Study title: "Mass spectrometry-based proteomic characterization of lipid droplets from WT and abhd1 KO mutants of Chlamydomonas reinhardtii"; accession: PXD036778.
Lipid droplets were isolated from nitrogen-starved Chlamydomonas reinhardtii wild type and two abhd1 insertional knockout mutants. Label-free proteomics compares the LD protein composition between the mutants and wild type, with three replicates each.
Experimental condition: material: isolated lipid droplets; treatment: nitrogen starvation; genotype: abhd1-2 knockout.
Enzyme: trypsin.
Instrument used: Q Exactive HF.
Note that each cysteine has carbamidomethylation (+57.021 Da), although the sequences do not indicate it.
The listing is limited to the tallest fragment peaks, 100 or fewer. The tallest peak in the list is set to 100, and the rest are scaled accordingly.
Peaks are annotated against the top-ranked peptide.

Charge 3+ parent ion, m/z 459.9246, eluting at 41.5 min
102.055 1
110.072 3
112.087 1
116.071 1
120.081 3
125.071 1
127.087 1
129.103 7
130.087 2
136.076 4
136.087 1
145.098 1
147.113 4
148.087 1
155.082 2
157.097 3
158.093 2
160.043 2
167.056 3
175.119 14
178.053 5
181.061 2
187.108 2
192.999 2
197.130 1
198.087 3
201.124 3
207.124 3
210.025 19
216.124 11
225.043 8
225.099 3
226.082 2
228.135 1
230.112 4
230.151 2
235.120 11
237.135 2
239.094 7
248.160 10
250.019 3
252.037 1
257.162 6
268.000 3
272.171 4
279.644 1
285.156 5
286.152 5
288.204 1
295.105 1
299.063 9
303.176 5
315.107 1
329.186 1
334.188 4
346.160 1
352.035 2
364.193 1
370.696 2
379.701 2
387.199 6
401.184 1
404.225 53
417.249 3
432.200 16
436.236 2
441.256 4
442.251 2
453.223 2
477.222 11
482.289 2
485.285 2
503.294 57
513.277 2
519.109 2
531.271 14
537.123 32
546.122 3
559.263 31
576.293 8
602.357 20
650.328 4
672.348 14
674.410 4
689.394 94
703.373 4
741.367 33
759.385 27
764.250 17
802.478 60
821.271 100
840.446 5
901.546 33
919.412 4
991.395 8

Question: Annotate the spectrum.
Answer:
175.12,y1 +R
303.18,y2 +Q
404.23,y3 +T
503.29,y4 +V
602.36,y5 +V
689.39,y6 +S
802.48,y7 +I
901.55,y8 +V
477.22,b4
576.29,b5 +V
158.09,y1-NH3
286.15,y2-NH3
387.20,y3-NH3
485.29,y4-H2O
225.10,b2-H2O
226.08,b2-NH3
559.26,b5-NH3
279.64,b5-H2O++
672.35,b6-NH3
759.39,b7-NH3
379.70,b7-H2O++
187.11,internal-SV
201.12,internal-IS
207.12,internal-PH-CO
230.11,internal-TQ
235.12,internal-PH
237.14,internal-HV
334.19,internal-PHV
110.07,immonium H
112.09,immonium R-NH3

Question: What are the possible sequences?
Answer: QNPHVISVVTQR
Confidence: high